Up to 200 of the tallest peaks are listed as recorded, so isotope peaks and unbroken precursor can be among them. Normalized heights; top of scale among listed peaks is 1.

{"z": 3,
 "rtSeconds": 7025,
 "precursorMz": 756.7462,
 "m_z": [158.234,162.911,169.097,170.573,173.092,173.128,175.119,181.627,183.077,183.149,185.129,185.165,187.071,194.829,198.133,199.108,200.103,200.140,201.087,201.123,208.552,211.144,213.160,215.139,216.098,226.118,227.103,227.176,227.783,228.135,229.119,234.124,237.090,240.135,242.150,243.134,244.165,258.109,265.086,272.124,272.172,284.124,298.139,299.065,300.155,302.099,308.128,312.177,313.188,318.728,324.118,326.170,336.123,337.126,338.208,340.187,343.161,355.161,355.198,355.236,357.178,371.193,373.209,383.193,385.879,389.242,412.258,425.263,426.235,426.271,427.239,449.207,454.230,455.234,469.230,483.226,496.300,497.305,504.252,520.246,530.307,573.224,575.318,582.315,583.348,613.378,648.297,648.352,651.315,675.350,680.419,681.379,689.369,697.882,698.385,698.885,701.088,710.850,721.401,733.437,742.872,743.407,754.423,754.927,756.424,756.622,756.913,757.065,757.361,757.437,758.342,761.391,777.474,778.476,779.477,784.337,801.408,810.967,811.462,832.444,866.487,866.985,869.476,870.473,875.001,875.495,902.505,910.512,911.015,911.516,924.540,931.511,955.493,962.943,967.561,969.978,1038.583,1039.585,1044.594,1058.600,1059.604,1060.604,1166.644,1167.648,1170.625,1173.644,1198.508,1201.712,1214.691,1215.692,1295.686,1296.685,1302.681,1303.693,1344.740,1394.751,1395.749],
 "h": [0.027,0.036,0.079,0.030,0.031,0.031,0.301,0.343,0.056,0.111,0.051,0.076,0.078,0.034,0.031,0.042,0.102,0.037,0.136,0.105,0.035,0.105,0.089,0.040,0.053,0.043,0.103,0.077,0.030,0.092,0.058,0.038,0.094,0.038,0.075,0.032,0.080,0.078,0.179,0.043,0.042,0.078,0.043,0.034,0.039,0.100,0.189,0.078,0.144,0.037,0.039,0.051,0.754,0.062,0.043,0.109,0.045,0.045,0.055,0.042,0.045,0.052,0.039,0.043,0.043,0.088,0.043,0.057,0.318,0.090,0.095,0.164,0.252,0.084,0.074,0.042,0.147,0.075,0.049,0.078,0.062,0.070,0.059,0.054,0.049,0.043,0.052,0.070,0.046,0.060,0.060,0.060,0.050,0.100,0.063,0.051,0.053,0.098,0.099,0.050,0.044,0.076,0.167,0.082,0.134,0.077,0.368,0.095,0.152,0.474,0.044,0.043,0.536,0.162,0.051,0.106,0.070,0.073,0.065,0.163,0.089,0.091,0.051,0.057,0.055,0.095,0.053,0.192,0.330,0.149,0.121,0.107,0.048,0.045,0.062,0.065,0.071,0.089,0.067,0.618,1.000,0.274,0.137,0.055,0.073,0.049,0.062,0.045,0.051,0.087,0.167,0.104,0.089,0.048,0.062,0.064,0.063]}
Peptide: C(+47.98)IALAQLLVEQNFPAIAIHR
Estimated confidence: highly likely
PTMs: trioxidation on C1
Molecular formula: C101H166N28O29S
Intensity explained: 38%
Order not fixed by the main ion series: C1-I2, A15-I16
Peaks accounted for:
* 175.119 = y1
* 237.090 = a2
* 265.086 = b2
* 308.128 = a3
* 312.177 = y2
* 313.188 = LAQ internal
* 336.123 = b3
* 337.126 = b3 isotope
* 355.236 = QLL internal
* 357.178 = VEQ internal
* 389.242 = y7^2
* 425.263 = y3
* 426.271 = LAQL internal
* 449.207 = b4
* 496.300 = y4
* 497.305 = y4 isotope
* 520.246 = b5
* 575.318 = y10-17^2
* 648.297 = b6
* 648.352 = y11^2
* 680.419 = y6
* 689.369 = y12-17^2
* 697.882 = y12^2
* 698.385 = y12^2 isotope
* 698.885 = y12^2 2nd isotope
* 754.423 = y13^2
* 754.927 = y13^2 isotope
* 761.391 = b7
* 777.474 = y7
* 778.476 = y7 isotope
* 779.477 = y7 2nd isotope
* 810.967 = y14^2
* 811.462 = y14^2 isotope
* 866.487 = y15-17^2
* 866.985 = y15-17^2 isotope
* 875.001 = y15^2
* 875.495 = y15^2 isotope
* 910.512 = y16^2
* 911.015 = y16^2 isotope
* 911.516 = y16^2 2nd isotope
* 924.540 = y8
* 1038.583 = y9
* 1039.585 = y9 isotope
* 1166.644 = y10
* 1167.648 = y10 isotope
* 1295.686 = y11
* 1296.685 = y11 isotope
* 1394.751 = y12
* 1395.749 = y12 isotope

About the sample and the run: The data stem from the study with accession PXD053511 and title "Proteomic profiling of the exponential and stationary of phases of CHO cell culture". Origin (species): Cricetulus griseus. Experimental condition: strain: CHO-K1GS (non-antibody producing); material: cell pellet; medium: CD FortiCHO with 4 mM L-glutamine; treatment: cycloheximide before harvest; dose: 100 µg/ml for 5 min; time: 96 h (exponential phase). The protease used was trypsin. Data were collected with HCD fragmentation on Orbitrap Eclipse.